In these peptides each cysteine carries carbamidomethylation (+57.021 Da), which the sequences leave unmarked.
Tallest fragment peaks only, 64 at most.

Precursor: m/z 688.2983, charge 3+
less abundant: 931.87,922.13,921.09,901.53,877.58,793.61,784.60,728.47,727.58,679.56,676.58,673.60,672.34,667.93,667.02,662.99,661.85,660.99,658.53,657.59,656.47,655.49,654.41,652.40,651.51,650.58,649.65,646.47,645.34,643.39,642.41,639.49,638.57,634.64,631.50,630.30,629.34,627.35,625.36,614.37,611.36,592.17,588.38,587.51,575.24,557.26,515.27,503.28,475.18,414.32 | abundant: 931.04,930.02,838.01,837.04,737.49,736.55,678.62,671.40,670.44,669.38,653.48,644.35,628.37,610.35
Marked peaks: nothing assigned
Putative peptide: unassigned

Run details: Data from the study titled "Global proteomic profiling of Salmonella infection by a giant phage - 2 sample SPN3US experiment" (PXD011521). Cells pelleted and boiled in SDS buffer; SDS-PAGE with six gel slices per lane; TCEP reduction, iodoacetamide alkylation, trypsin digestion; label-free HPLC-ESI-MS/MS on an LTQ Orbitrap Velos Pro. The peptides come from proteins digested with trypsin. The instrument used was LTQ Orbitrap Velos. MS2 resolution: low (0.5 m/z tolerance).